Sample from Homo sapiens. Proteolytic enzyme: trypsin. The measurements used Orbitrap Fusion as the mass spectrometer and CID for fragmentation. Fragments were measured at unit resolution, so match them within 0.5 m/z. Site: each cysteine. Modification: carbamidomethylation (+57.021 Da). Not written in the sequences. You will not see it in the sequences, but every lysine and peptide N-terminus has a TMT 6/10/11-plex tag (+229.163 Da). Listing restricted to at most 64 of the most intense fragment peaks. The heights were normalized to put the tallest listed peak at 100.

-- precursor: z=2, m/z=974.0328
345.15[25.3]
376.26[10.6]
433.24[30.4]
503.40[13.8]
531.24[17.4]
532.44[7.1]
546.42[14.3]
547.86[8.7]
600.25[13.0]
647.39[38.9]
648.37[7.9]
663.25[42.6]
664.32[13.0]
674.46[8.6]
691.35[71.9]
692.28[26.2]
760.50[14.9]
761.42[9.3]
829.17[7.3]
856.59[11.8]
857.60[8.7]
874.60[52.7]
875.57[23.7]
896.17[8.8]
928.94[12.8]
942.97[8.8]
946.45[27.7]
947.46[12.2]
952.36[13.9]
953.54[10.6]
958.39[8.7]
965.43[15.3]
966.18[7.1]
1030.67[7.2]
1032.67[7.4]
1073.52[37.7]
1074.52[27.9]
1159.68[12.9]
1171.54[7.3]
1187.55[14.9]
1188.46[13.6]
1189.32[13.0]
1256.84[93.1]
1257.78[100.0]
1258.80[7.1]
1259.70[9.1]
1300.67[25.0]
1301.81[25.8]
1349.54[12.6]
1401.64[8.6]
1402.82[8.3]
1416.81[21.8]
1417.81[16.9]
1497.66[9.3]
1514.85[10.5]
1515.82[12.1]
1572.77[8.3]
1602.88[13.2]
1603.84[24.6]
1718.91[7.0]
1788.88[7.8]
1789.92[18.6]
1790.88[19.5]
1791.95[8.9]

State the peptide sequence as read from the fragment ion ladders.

The 2+ precursor at m/z 974.0328 corresponds to a neutral mass of 1946.051 Da.

Reading the y ions from the C-terminus, with water plus a proton (19.018) as the start:
y1 376.26: +357.24 = K(+229.16)
y2 433.24: +56.98 = G
y3 546.42: +113.18 = L/I
y4 647.39: +100.97 = T
y5 760.50: +113.11 = L/I
y6 874.60: +114.10 = N
y8 1159.68: +285.08 = a gap consistent with E + R, or V + W
y9 1256.84: +97.16 = P
y10 1416.81: +159.97 = C(+57.02)
y11 1602.88: +186.07 = W
From the last y ion to the whole peptide (MH+): 344.18 = D with the terminal +229.16

b series, N-terminal residue first, counted from a proton (1.007):
b1 345.15: +344.14 = D with the terminal +229.16
b2 531.24: +186.09 = W
b3 691.35: +160.11 = C(+57.02)
b(n) 1073.52: +382.17 = a gap (residues unknown)
b(n) 1187.55: +114.03 = N
b(n) 1300.67: +113.12 = L/I
b(n) 1401.64: +100.97 = T
b(n) 1514.85: +113.21 = L/I
Last b -> MH+ - H2O (whole peptide): 414.20 = a gap consistent with G + K(+229.16)

Combined: DWCP[285.08]NLTLGK. These steps give only the mass of each gap. L = Leu or Ile.

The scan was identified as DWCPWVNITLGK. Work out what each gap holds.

285.08 Da is WV, whose residues add up to 285.148.
Calculated mass 1946.049 Da; observed 1946.051 Da.

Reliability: 99%
Annotation: 376.26 y1 +K, 433.24 y2 +G, 546.42 y3 +L, 647.39 y4 +T, 760.50 y5 +I, 874.60 y6 +N, 1159.68 y8 +WV, 1256.84 y9 +P, 1416.81 y10 +C, 1602.88 y11 +W, 345.15 b1 +D, 531.24 b2 +W, 691.35 b3 +C, 1073.52 b6 +PWV, 1187.55 b7 +N, 1300.67 b8 +I, 1401.64 b9 +T, 1514.85 b10 +L, 856.59 y6-H2O, 1497.66 b10-NH3, 503.40 a2, 663.25 a3, 946.45 a5, 648.37 y4 M+1, 692.28 b3 M+1, 761.42 y5 M+1, 875.57 y6 M+1, 1074.52 b6 M+1, 1188.46 b7 M+1, 1301.81 b8 M+1, 1402.82 b9 M+1, 1417.81 y10 M+1, 1515.82 b10 M+1